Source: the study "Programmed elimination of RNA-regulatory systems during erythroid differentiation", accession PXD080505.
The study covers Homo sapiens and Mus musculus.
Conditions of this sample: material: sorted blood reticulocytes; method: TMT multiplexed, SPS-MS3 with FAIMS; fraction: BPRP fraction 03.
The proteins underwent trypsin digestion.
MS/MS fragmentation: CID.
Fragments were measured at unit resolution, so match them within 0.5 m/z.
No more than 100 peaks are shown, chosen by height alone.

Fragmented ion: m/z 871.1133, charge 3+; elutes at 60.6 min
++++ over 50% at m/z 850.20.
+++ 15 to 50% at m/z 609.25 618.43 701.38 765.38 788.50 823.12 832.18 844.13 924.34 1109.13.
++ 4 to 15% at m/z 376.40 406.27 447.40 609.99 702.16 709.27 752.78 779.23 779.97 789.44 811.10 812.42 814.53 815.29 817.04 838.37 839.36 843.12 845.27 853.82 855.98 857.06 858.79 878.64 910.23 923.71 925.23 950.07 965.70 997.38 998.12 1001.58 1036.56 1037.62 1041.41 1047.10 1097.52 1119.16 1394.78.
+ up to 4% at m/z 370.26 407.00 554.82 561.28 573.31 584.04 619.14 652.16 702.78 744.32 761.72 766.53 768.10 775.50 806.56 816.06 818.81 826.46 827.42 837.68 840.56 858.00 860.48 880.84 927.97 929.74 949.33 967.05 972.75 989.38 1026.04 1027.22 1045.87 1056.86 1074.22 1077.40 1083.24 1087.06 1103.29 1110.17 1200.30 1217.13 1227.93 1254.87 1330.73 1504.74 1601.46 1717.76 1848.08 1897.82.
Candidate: (tmt)-RYFDSFGDLSSASAIM(ox)GNAK(tmt)
Confidence in the match: 0.99
Modifications: a TMT 6/10/11-plex tag on the N-terminus, oxidation on M16 and a TMT 6/10/11-plex tag on K20
Matched intensity: 37%
Cleavages seen: 12 of 19
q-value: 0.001
Measured neutral mass: 2610.318 Da
Specificity: one end was not made by the enzyme
Peak annotations: y1 = 376.40 | b4^2+ = 406.27 | y2 = 447.40 | y3 = 561.28 | b8^2+ = 609.25 | y4 = 618.43 | b11^2+ = 752.78 | y5 = 765.38 | y5 isotope = 766.53 | b12^2+ = 788.50 | b13-H2O^2+ = 823.12 | b13^2+ = 832.18 | b14-H2O^2+ or b14-NH3^2+ = 858.79 | y6-H2O = 860.48 | y6 = 878.64 | b15^2+ = 924.34 | b16^2+ = 997.38 | b17^2+ = 1026.04 | y8 = 1036.56 | y8 isotope = 1037.62 | b18^2+ = 1083.24 | b9 = 1330.73 | y12 = 1394.78 | b11 = 1504.74